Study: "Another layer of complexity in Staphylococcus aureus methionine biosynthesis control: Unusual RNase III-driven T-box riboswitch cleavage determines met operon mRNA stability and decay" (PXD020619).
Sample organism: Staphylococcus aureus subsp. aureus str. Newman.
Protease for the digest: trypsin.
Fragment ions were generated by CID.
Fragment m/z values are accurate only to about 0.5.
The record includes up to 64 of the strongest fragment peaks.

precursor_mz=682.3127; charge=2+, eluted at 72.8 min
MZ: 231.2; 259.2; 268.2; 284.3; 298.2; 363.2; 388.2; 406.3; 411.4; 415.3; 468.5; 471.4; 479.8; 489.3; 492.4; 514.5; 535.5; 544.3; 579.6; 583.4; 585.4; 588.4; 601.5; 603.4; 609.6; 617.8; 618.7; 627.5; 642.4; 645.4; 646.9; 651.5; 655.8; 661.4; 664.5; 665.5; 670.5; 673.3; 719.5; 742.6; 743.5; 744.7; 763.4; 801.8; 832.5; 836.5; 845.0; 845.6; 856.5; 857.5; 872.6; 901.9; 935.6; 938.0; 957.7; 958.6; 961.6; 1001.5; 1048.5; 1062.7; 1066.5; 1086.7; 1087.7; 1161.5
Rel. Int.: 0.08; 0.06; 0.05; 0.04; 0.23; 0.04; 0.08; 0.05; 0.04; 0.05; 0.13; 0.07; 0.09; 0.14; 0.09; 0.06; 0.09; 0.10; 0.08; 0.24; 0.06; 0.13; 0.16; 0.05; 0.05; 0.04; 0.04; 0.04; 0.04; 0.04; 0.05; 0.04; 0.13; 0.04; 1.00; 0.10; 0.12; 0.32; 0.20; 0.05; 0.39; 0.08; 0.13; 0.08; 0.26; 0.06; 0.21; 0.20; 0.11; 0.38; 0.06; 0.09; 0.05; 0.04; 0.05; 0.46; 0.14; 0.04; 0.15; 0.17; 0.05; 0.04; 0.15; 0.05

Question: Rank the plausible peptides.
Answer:
  EFETNC(+57.02)DGILR(+10.01) (0.99)

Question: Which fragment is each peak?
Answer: {"259.2": "b2-H2O", "298.2": "y2", "388.2": "b3-H2O", "406.3": "b3", "411.4": "y3", "468.5": "y4", "479.8": "y8++", "489.3": "b4-H2O", "535.5": "y9-H2O++", "583.4": "y5", "603.4": "b5-H2O", "673.3": "parent-H2O++", "743.5": "y6", "744.7": "y6 13C", "763.4": "b6-H2O", "857.5": "y7", "935.6": "b8-H2O", "958.6": "y8", "1048.5": "b9-H2O", "1066.5": "b9", "1087.7": "y9"}

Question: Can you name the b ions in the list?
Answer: b3 and b9.